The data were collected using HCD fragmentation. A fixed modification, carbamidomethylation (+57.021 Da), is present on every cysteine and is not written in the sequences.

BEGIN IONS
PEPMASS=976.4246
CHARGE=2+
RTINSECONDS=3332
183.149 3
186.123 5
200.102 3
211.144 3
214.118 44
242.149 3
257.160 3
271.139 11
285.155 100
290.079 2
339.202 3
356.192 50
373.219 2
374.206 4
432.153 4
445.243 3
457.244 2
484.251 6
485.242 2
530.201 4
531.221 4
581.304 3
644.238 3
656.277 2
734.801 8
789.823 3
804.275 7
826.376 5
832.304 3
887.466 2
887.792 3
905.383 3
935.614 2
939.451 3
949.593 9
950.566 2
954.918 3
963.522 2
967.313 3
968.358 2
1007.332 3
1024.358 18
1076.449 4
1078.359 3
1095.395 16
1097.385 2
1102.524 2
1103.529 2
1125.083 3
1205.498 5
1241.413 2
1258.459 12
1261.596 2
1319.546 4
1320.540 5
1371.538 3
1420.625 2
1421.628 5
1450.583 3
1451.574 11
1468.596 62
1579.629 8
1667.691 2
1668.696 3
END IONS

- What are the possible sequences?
  [+43.0058]-GIAAQPLYAGYCNHENM (almost certain)

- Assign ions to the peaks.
  285.16 is b3, 1468.60 is y12, 356.19 is b4, 214.12 is b2, 1024.36 is y8, 1095.40 is y9, 1258.46 is y10, 271.14 is internal-AAQ, 1451.57 is y12-NH3, 734.80 is y12^2, 1579.63 is y13-NH3, 804.28 is y6, 484.25 is b5, 186.12 is a2, 530.20 is y4, 374.21 is internal-PLY, 789.82 is y13-H2O^2, 211.14 is internal-PL, 644.24 is y5, 1371.54 is y11, 445.24 is internal-PLYA, 1007.33 is y8-NH3, 200.10 is internal-AQ, 183.15 is internal-PL-CO, 339.20 is internal-QPL, 581.30 is b6, 1668.70 is y14 isotope, 1450.58 is y12-H2O, 257.16 is a3, 1667.69 is y14

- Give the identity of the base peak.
  The peak at m/z 285.155 is b3: the first 3 residues (GIA), charge 1+.